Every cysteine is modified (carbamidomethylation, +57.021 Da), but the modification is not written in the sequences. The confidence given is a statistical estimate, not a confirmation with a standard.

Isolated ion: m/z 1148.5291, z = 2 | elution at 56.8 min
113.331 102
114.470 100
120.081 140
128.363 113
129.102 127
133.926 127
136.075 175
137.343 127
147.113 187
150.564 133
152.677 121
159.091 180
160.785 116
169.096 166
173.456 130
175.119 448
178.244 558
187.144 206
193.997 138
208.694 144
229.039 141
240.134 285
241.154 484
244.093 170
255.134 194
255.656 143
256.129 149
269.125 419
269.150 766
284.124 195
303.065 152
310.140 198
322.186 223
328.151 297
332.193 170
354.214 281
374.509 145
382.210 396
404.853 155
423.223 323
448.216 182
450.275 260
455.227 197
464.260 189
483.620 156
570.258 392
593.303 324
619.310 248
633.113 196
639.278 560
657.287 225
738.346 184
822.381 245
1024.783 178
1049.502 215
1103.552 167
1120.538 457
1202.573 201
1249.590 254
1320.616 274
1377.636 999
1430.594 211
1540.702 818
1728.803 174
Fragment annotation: 175.119 (y1 +R), 322.186 (y2 +F), 464.260 (y4 +AA), 593.303 (y5 +E), 822.381 (y7 +ND), 1049.502 (y9 +NI), 1120.538 (y10 +A), 1249.590 (y11 +E), 1320.616 (y12 +A), 1377.636 (y13 +G), 1540.702 (y14 +Y), 269.150 (b2 +[+26.0157]-EL), 455.227 (b3 +W), 570.258 (b4 +D), 657.287 (b5 +S), 639.278 (b5-18), 738.346 (b6-18), 241.154 (a2), 120.081 (F immonium), 136.075 (Y immonium), 159.091 (W immonium)
First choice: [+26.0157]-ELWDSVYGAEANINDEAAFR, 90%
Mods: an acetaldehyde adduct on the N-terminus; Intensity explained: 48%; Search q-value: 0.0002; Observed mass: 2295.044 Da

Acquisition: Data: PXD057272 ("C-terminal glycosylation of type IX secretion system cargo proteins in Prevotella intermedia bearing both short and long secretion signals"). Biological source: Prevotella intermedia ATCC 25611 = DSM 20706. Recorded for this sample: strain: ATCC 25611; medium: brain-heart infusion and tryptic soy broth with hemin, vitamin K and cysteine; time: 24 h growth. Proteins were digested with trypsin. The instrument was Orbitrap Fusion Lumos.